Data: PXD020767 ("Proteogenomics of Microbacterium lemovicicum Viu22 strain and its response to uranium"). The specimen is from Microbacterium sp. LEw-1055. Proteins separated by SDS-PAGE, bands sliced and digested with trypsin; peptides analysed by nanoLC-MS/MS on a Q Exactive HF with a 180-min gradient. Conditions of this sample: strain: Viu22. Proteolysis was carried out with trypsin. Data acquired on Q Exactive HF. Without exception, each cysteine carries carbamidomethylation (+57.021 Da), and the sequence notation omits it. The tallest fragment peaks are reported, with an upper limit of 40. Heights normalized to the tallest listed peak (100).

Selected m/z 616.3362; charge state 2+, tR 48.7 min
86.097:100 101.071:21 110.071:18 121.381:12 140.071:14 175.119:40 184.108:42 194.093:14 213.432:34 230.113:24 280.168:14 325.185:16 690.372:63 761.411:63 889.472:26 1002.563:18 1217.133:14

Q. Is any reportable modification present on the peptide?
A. No, none.

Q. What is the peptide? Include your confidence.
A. QTLQASESLVR
ID confidence: almost certain
Next best: nothing close

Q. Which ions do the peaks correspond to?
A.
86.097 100 imm. L/I
101.071 21 a1
110.071 18 unknown
121.381 12 unknown
140.071 14 unknown
175.119 40 y1
184.108 42 unknown
194.093 14 unknown
213.432 34 unknown
230.113 24 b2
280.168 14 unknown
325.185 16 b3-H2O
690.372 63 y6
761.411 63 y7
889.472 26 y8
1002.563 18 y9
1217.133 14 unknown

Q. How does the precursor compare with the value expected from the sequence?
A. Taking 616.3357 as the calculated m/z, the error equals +0.8 ppm.